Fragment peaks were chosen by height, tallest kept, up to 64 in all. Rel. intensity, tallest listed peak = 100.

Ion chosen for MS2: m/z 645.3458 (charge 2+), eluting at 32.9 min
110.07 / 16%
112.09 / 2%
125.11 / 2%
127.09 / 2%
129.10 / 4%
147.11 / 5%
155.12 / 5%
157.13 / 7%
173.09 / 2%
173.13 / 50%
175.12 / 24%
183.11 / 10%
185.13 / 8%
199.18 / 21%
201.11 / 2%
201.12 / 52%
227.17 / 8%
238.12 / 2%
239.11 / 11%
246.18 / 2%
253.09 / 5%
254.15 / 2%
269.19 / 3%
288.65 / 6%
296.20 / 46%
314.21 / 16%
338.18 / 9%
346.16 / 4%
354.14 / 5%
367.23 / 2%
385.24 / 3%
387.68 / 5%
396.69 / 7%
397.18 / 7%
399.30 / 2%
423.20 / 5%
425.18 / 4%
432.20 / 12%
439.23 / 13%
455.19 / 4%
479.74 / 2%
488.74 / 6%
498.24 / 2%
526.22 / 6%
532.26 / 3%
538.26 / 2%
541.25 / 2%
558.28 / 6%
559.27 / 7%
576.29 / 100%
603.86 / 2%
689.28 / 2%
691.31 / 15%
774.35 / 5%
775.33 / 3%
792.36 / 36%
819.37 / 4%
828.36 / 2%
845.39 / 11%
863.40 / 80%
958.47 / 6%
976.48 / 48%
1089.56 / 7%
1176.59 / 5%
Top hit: LSIIATDHTYR (firm)
Formula: C57H92N16O18; Source protein: Collagen alpha-1(VI) chain (COL6A1, P12109); Position in protein: 200-210; Observed mass: 1288.677 Da
Annotation: 576.29 (y4), 863.40 (y7), 201.12 (b2), 173.13 (a2), 976.48 (y8), 296.20 (b3-H2O), 792.36 (y6), 175.12 (y1), 199.18 (int II-CO), 314.21 (b3), 110.07 (immonium H), 691.31 (y5), 439.23 (y3), 432.20 (y7++), 845.39 (y7-H2O), 239.11 (int HT), 183.11 (b2-H2O), 338.18 (y2), 227.17 (int II), 185.13 (int IA), 157.13 (int IA-CO), 396.69 (y6++), 1089.56 (y9), 559.27 (y4-NH3), 558.28 (y4-H2O), 488.74 (y8++), 958.47 (y8-H2O), 774.35 (y6-H2O), 423.20 (y7-H2O++), 253.09 (int DH), 354.14 (int TDH), 1176.59 (y10), 387.68 (y6-H2O++), 346.16 (y5++), 425.18 (int ATDH), 455.19 (int TDHT), 385.24 (int SIIA), 775.33 (y6-NH3), 173.09 (int AT), 112.09 (immonium R-NH3), 479.74 (y8-H2O++)

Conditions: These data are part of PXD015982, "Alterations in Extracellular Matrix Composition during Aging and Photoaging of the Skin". Organism(s): Homo sapiens. Recorded for this sample: material: skin, hip. Protein digestion was performed with trypsin. Mass spectrometer used: LTQ Orbitrap Velos.